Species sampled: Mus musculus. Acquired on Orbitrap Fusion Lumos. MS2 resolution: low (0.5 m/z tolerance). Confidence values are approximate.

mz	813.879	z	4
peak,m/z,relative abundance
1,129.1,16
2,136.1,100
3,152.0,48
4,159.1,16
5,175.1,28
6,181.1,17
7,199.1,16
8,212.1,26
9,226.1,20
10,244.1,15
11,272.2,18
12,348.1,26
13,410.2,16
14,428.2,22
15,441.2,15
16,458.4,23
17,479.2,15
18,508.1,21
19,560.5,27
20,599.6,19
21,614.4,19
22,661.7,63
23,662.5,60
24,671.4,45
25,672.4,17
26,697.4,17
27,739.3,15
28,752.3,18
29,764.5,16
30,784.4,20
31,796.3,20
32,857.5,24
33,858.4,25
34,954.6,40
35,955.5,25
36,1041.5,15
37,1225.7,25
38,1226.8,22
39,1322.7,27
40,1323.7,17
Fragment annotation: no assignments
Putative IDs: unknown